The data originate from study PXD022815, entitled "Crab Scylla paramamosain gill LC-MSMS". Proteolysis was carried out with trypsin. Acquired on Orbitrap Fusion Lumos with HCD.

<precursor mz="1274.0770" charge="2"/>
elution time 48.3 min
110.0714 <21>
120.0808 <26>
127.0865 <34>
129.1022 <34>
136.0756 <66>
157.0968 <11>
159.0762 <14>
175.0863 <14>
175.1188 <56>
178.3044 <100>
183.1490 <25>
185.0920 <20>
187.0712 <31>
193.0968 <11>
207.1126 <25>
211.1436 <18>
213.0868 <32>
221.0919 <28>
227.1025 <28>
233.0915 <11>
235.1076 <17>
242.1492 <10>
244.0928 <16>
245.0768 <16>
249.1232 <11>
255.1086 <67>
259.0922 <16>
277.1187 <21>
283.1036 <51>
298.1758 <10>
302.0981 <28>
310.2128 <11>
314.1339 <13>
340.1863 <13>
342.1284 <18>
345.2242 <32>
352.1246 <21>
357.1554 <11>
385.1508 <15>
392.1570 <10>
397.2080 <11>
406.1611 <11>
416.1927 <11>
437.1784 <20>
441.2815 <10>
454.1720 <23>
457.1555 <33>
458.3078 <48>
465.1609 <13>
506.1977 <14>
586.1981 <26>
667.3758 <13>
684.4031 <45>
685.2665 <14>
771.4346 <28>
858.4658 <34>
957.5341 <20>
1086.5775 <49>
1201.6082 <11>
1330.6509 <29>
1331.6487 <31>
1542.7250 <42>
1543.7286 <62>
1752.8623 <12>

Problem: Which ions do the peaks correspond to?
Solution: 175.1188 (y1 +R); 345.2242 (y3 +GL); 458.3078 (y4 +I); 684.4031 (y6 +PE); 771.4346 (y7 +S); 858.4658 (y8 +S); 957.5341 (y9 +V); 1086.5775 (y10 +E); 1201.6082 (y11 +D); 1330.6509 (y12 +E); 1542.7250 (y14 +PD); 1752.8623 (y16 +PL); 221.0919 (b2 +YG); 465.1609 (b4 +ED); 441.2815 (y4-NH3); 667.3758 (y6-NH3); 193.0968 (a2); 244.0928 (int. DAG); 298.1758 (int. SPL); 302.0981 (int. GED); 314.1339 (int. SPE); 340.1863 (int. PEI); 342.1284 (int. PDE); 397.2080 (int. PEIG); 457.1555 (int. PDED); 586.1981 (int. PDEDE); 685.2665 (int. PDEDEV); 136.0756 (Y immonium); 1331.6487 (y12 M+1); 1543.7286 (y14 M+1)

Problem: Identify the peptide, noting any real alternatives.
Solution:
  YGEDAGDSPLPDEDEVSSPEIGLR: 99%

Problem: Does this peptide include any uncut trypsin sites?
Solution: Missed sites: 0.